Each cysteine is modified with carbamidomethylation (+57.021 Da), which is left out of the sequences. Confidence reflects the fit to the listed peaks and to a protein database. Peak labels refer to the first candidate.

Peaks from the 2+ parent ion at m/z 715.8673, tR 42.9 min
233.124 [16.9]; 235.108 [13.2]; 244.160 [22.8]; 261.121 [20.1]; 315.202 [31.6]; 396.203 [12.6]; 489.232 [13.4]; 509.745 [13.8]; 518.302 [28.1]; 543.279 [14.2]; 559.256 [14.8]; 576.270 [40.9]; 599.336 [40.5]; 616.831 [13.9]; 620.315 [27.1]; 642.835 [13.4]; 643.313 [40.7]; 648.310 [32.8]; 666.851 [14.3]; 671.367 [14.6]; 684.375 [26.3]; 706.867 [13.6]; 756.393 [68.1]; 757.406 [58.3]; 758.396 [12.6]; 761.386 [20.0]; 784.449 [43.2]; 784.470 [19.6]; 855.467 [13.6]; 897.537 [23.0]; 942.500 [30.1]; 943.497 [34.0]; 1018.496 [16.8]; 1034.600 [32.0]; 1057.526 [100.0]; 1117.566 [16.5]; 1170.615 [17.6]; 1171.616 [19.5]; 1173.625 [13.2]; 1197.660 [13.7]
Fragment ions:
643.313 → y5
756.393 → y6 +L
855.467 → y7 +V
942.500 → y8 +S
1057.526 → y9 +D
1170.615 → y10 +L
489.232 → b4
576.270 → b5 +S
706.867 → precursor-H2O++
943.497 → y8 13C
1171.616 → y10 13C
Ranked matches:
1. M(ox)LLDSVLTTHER - 99%
PTMs: oxidation on M1
Chemical formula: C60H103N17O21S
Monoisotopic mass: 1429.7235 Da
Matched intensity: 38%
Bonds covered: 6 of 11
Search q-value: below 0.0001
Protein: Large ribosomal subunit protein mL48 (MRPL48, Q96GC5)
Residues: 144-155
Observed mass: 1429.720 Da
Order not fixed by the main ion series: M1-L2, T8-R12
Probable co-eluting peptide: AYYHLLEQVAPK/2 at m/z 716.38, with b2 235.108, y3 315.202, b5 648.310, y6 671.367, y8 897.537, b8 1018.496, y9 1034.600, b9 1117.566, y10 1197.660

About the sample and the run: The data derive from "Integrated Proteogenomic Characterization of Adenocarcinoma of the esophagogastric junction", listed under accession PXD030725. organism=Homo sapiens. Sample conditions: material: esophagogastric junction tissue. Proteolysis: trypsin. Source instrument: autoflex.